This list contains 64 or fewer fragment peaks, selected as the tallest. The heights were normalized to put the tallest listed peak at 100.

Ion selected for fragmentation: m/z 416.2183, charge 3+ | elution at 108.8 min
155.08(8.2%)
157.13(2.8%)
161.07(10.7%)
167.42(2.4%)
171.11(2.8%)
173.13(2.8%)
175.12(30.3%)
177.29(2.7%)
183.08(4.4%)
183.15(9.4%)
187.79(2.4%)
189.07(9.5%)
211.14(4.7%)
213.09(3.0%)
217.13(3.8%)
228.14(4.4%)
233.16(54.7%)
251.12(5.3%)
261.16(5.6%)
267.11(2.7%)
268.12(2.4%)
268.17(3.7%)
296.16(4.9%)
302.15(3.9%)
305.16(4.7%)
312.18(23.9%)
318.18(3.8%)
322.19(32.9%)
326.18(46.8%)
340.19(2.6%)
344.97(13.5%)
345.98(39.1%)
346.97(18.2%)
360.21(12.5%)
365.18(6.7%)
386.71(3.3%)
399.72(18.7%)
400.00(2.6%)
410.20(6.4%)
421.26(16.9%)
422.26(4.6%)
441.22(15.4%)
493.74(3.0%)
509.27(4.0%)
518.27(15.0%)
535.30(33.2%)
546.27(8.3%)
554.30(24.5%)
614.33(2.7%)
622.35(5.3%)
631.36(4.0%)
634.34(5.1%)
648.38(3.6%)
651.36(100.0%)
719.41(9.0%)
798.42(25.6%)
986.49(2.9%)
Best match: FIGMFPLEHR
How sure: 0.99
Elemental formula: C59H87N15O13S
Precursor error: +0.2 ppm
Matched intensity: 57%
From protein: Twitching mobility protein (pilU, O67906)
Location: 243-252
Protein's organism: Aquifex aeolicus
Interpreted peaks: y1 +R = 175.12; y2 +H = 312.18; y3 +E = 441.22; y4 +L = 554.30; y5 +P = 651.36; y5²⁺ = 326.18; y6 +F = 798.42; y6²⁺ = 399.72; y8 +GM = 986.49; y8²⁺ = 493.74; b2 +FI = 261.16; b3 +G = 318.18; a2 = 233.16; internal GM-CO = 161.07; internal IG = 171.11; internal PL-CO = 183.15; internal GM = 189.07; internal PL = 211.14; internal EH = 267.11; internal IGM = 302.15; internal PLE = 340.19

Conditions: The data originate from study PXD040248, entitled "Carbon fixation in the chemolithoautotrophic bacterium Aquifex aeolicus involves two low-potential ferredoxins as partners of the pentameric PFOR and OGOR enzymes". The biological material was derived from Aquifex aeolicus. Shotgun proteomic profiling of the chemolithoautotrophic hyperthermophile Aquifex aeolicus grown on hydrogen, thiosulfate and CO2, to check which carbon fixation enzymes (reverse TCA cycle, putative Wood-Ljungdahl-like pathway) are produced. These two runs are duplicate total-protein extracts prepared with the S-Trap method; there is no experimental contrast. Conditions of this sample: strain: VF5; material: cells; medium: SME mineral medium with thiosulfate under H2/CO2; time: late exponential phase; extract: total protein extract (5% SDS), S-Trap digestion. The enzyme used for digestion was trypsin. Mass spectrometer Q Exactive, fragmentation HCD.